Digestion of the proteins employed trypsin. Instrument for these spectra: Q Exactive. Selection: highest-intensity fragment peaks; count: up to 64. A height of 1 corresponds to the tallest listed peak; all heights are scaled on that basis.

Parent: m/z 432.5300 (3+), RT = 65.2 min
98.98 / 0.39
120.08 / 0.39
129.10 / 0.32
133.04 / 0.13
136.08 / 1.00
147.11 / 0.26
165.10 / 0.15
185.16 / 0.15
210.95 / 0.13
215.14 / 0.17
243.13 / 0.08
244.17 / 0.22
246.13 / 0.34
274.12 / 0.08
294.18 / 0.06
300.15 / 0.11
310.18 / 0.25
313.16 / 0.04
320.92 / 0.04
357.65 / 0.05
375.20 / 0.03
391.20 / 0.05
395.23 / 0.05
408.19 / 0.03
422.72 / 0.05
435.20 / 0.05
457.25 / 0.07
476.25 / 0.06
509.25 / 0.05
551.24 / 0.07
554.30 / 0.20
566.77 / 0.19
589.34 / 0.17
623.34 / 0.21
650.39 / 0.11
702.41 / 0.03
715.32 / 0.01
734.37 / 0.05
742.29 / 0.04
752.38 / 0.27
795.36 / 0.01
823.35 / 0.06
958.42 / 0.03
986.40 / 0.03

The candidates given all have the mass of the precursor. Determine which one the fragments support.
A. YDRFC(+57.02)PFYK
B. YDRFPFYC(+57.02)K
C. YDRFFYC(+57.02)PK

Candidate A, YDRFC(+57.02)PFYK.

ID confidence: 0.90
Annotation:
imm(F) 120.08
y1-H2O+ 129.10
imm(C(cam)) 133.04
imm(Y) 136.08
y1+ 147.11
y2+ 310.18
int(PFY) 408.19
b3+ 435.20
y3+ 457.25
y7++ 509.25
y4+ 554.30
y8++ 566.77
b5+ 742.29